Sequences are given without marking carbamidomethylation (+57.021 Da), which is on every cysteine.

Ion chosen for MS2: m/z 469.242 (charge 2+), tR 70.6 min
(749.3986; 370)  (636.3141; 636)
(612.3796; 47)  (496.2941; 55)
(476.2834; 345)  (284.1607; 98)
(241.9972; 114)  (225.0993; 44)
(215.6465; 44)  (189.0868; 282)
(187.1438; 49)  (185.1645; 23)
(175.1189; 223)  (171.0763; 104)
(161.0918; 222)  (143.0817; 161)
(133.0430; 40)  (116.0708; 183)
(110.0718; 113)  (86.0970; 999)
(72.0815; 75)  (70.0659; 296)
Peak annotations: 86.10 immonium L/I; 636.31 y5; 749.40 y6; 476.28 y4; 189.09 b2; 175.12 y1; 161.09 a2; 171.08 b2-18; 284.16 b3-18; 133.04 immonium C(cam)
Best match: STLCSLTR, probability 0.99
Mods: only the fixed ones
Molecular formula: C37H68N12O14S
Calculated mass: 936.4699 Da
Matched intensity: 73%
Cleavages seen: 4 of 7
Taxon: Pseudomonas putida
Measured neutral mass: 936.469 Da
Residues whose order the peaks leave open: S1-T2, S5-T7

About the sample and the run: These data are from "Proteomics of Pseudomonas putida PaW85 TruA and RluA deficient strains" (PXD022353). The biological source of the sample is Pseudomonas putida KT2440. Sample conditions: strain: PaW85 (KT2440 isogenic); material: whole cells; genotype: truA deletion; medium: M9 glucose + casamino acids; time: mid-log phase. Digestion enzyme: trypsin. Instrument for these spectra: LTQ Orbitrap XL.